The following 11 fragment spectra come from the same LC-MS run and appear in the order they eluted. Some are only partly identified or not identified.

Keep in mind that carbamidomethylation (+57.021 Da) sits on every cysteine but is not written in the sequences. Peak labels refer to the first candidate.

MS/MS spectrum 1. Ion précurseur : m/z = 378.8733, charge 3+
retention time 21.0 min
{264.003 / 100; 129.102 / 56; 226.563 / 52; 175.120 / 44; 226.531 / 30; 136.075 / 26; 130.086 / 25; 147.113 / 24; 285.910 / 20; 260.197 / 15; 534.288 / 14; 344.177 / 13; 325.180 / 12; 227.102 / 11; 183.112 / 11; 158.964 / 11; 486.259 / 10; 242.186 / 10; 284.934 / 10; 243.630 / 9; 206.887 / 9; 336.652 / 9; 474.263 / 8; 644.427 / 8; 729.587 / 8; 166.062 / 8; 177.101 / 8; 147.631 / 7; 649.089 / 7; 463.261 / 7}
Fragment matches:
y1-H2O	129.10
y1-NH3	130.09
imm. Y	136.08
y1	147.11
b2	242.19
b4++	243.63
y2	260.20
y5++	325.18
b4	486.26
y4-H2O	534.29
Shortlist:
1) IKEDPEYLK 85%
PTMs: none
Formula: C52H83N11O17
Precursor mass error: +1.1 ppm

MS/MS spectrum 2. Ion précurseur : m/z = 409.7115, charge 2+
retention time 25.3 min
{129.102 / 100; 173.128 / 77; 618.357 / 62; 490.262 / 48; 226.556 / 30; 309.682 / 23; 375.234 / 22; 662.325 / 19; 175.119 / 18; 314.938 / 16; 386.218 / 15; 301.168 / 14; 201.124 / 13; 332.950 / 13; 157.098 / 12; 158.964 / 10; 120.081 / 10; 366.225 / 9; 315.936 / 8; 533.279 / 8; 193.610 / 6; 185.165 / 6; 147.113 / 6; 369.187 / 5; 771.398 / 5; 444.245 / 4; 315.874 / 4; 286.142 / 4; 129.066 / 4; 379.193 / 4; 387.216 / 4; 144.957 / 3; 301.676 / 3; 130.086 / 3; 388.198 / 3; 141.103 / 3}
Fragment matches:
imm. F	120.08
a2	129.10
b2	157.10
y1	175.12
b3	286.14
y3-NH3	369.19
y3	386.22
y4	533.28
y5	662.33
Shortlist:
1) GVEFPNR 40%

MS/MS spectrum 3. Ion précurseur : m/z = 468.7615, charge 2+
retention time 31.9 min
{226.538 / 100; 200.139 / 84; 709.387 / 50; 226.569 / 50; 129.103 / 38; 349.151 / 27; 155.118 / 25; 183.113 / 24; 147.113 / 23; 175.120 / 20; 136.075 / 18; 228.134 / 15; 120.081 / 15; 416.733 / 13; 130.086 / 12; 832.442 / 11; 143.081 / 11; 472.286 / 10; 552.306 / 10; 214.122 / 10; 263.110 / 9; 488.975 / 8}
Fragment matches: -
Shortlist: no peptide assigned

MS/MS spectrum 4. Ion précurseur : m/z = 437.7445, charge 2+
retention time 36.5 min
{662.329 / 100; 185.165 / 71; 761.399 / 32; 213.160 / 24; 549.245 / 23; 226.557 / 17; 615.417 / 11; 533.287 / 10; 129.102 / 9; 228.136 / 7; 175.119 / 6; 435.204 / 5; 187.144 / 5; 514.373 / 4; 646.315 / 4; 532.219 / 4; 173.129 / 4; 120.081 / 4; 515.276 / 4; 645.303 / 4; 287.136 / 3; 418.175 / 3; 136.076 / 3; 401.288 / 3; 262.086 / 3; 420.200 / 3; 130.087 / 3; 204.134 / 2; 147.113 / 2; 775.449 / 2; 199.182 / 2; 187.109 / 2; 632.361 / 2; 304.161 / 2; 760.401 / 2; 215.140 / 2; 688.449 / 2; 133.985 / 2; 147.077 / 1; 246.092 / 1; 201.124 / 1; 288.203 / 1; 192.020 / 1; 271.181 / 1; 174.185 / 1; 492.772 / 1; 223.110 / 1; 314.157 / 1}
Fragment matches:
a2	185.17
b2	213.16
int(LN)	228.14
int(NM)	246.09
y2-NH3	287.14
y2	304.16
y3-NH3	418.18
y3	435.20
int(LNMR)	515.28
y4-NH3	532.22
y4	549.25
y5-NH3	645.30
y5	662.33
y6	761.40
Shortlist:
1) IVLNMRE 90%
PTMs: none
Formula: C37H67N11O11S
Precursor mass error: +0.3 ppm

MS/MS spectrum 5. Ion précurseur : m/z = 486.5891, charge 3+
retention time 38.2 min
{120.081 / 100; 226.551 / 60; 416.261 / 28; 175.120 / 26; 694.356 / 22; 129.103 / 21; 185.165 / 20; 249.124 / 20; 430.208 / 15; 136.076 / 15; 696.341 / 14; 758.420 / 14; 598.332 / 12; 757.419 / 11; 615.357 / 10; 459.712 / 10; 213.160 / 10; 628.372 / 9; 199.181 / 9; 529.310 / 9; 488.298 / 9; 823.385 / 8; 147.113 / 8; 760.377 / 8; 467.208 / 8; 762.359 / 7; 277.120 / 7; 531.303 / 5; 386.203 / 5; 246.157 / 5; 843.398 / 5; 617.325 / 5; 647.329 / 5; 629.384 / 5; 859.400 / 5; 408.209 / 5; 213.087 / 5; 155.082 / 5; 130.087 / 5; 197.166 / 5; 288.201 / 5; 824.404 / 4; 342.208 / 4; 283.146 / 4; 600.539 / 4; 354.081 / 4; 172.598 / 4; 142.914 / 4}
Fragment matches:
imm. F	120.08
imm. Y	136.08
y1	175.12
y2	246.16
a2	283.15
y3-NH3	342.21
int(KGEA)	386.20
y4	416.26
y6-NH3	598.33
y6	615.36
y12-NH3++	647.33
b6	696.34
b7	843.40
Shortlist:
1) FYKGEAFQAGLAR 80%

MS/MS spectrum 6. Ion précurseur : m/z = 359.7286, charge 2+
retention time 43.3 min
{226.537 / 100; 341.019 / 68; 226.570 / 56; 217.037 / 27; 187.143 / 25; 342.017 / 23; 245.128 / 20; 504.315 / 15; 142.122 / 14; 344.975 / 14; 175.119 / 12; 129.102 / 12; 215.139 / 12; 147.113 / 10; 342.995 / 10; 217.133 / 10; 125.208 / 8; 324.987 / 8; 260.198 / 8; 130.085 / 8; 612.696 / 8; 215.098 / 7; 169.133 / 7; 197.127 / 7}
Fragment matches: -
Shortlist: none found

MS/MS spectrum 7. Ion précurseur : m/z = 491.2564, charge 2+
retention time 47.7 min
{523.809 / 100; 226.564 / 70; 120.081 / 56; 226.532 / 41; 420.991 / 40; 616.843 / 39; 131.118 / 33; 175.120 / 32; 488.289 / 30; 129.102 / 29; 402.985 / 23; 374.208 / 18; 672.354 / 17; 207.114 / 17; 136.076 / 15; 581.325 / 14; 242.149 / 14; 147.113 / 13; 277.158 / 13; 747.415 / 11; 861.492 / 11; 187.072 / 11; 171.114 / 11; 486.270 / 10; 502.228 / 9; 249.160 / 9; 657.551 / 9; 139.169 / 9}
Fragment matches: -
Shortlist: unassigned

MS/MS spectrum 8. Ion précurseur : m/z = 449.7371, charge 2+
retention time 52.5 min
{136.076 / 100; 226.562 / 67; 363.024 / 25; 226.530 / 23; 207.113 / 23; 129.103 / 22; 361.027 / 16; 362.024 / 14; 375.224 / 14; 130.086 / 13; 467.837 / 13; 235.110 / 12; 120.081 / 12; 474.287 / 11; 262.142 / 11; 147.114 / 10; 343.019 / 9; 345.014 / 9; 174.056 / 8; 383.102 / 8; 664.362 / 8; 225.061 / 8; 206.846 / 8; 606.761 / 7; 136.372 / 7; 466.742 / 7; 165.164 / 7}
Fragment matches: -
Shortlist: not identified

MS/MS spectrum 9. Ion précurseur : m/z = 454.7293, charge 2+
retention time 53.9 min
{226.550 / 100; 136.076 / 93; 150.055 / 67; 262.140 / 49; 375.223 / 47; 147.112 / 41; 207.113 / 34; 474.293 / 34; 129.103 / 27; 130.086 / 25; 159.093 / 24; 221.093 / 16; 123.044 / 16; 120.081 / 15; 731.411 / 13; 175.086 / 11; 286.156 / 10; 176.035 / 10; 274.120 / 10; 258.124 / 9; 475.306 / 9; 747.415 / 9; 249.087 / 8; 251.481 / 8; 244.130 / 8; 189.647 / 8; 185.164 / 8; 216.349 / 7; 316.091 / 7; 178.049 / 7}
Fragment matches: -
Shortlist: not identified

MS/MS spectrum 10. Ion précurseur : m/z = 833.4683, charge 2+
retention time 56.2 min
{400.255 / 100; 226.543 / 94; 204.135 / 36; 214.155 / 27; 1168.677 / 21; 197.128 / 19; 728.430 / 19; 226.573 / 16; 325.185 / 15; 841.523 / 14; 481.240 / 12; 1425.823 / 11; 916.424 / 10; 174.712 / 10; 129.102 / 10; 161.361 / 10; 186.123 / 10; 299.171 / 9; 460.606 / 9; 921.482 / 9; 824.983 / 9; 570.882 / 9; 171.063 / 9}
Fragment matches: -
Shortlist: unassigned

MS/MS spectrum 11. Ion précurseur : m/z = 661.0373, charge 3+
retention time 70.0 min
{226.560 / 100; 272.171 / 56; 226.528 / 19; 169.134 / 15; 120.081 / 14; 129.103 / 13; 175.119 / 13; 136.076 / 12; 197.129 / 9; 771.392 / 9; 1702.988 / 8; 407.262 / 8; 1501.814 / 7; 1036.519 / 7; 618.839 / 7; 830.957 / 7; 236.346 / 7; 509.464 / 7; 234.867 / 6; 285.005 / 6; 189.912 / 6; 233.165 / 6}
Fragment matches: -
Shortlist: not identified

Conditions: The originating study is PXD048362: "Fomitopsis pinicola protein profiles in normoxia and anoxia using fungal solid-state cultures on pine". Sample from Fomitopsis pinicola. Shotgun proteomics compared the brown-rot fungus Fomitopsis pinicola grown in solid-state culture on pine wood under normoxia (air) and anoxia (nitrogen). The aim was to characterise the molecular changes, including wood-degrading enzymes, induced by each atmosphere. The peptides result from digestion with trypsin. Instrument: Orbitrap Exploris 480.